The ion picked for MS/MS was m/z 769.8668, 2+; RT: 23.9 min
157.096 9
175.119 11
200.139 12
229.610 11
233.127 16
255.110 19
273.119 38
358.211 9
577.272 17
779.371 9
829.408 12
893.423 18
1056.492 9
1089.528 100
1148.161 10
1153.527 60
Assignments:
175.119	y1
779.371	y6
893.423	y7
1056.492	y8
1153.527	y9
577.272	y9²⁺
273.119	b3
1089.528	y9-CH4SO
255.110	b3-H2O
Sequences that fit:
1) ASNLPYNNETM[Oxidation]IR, very strong
Modified residues: oxidation on M11
Molecular formula: C64H103N19O23S
Monoisotopic mass: 1537.7195 Da
Mass error: -0.3 ppm
Explained intensity: 78%
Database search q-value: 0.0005

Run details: The study asks how the CCCH zinc finger protein MD3 controls male gametocyte development in Plasmodium falciparum. Proximity labelling (BioID) of MD3 in gametocytes, followed by mass spectrometry of the biotinylated proteins, was used to map its interaction network. BioID proximity labelling in gametocytes, streptavidin enrichment of biotinylated proteins, then LC-MS/MS proteomics. Sample details: organism: Plasmodium falciparum. Enzyme used for proteolysis: trypsin. Fragmentation used: HCD.